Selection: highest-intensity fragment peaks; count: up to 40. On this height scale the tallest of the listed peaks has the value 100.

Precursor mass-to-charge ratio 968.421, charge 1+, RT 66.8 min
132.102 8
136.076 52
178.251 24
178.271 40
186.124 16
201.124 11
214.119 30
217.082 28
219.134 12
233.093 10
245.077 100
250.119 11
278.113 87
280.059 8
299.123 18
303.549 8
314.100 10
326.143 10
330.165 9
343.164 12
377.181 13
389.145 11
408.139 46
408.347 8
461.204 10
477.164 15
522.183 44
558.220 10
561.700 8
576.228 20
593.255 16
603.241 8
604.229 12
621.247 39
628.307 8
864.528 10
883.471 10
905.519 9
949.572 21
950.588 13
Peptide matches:
* DEYNVESI [0.99]
Elemental formula: C41H61N9O18; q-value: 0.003; Protein match: Large ribosomal subunit protein uL18 (RPL5, P46777); Protein positions: 128-135; Species: Homo sapiens
Annotation:
132.102 8 y1
136.076 52 imm. Y
178.251 24 ?
178.271 40 ?
186.124 16 internal NV-28
201.124 11 y2-18
214.119 30 internal NV
217.082 28 a2
219.134 12 y2
233.093 10 ?
245.077 100 b2
250.119 11 internal YN-28
278.113 87 internal YN
280.059 8 ?
299.123 18 ?
303.549 8 ?
314.100 10 ?
326.143 10 ?
330.165 9 y3-18
343.164 12 ?
377.181 13 internal YNV
389.145 11 ?
408.139 46 b3
408.347 8 ?
461.204 10 ?
477.164 15 ?
522.183 44 b4
558.220 10 ?
561.700 8 ?
576.228 20 ?
593.255 16 a5
603.241 8 b5-18
604.229 12 b5-17
621.247 39 b5
628.307 8 ?
864.528 10 ?
883.471 10 ?
905.519 9 ?
949.572 21 ?
950.588 13 ?

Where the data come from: The sample is from Homo sapiens. The study profiles HLA class I and class II (HLA-DR) ligandomes of primary acute myeloid leukemia tumor samples and two AML cell lines to look for endogenous neoantigens from recurrent shared mutations such as NPM1. Thirteen patient PBMC samples were each measured three times with complementary acquisition methods on an Orbitrap Elite, and the cell lines were measured on a Fusion Lumos. Conditions of this sample: clinical group: acute myeloid leukemia; extract: HLA-bound peptides (immunoprecipitation). The spectra come from peptides that were not subjected to protease digestion. Peptide fragmentation: HCD.